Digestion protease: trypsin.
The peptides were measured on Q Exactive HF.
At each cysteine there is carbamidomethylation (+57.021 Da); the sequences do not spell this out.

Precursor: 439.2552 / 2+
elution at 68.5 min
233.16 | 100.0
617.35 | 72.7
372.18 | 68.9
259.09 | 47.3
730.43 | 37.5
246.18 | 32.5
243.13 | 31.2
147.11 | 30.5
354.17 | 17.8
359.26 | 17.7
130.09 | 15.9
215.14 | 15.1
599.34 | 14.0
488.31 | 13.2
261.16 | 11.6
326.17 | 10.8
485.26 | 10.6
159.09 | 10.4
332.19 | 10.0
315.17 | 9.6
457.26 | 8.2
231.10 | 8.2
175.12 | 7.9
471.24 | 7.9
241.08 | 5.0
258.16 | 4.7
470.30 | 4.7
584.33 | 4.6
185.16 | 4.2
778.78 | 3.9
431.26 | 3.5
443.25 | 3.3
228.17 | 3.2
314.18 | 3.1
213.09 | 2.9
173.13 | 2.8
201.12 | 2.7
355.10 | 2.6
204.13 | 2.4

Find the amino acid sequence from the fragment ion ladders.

The neutral mass calculated from the precursor m/z 439.2552 and charge 2+ is 876.496 Da.

y series, C-terminal end first, starting from the mass of water plus a proton (19.018):
y1 147.11: +128.09 = K
y2 246.18: +99.07 = V
y3 359.26: +113.08 = L/I
y4 488.31: +129.05 = E
y5 617.35: +129.04 = E
y6 730.43: +113.08 = L/I
From: last y ion; to: whole peptide (MH+); difference: 147.07 = F

The peptide in the match is FLEELVK, at 876.496 Da by calculation. Note that the steps do not separate L from I.

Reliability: firm, 99%
Peak identities: y1 +K = 147.11 | y2 +V = 246.18 | y3 +L = 359.26 | y4 +E = 488.31 | y5 +E = 617.35 | y6 +L = 730.43 | b2 +FL = 261.16 | y1-NH3 = 130.09 | y2-H2O = 228.17 | y4-H2O = 470.30 | y5-H2O = 599.34 | a2 = 233.16 | internal LE-CO = 215.14 | internal EE-CO = 231.10 | internal EE-H2O = 241.08 | internal LE = 243.13 | internal EE = 259.09 | internal LEE-H2O = 354.17 | internal LEE = 372.18 | internal EELV = 471.24 | internal LEEL = 485.26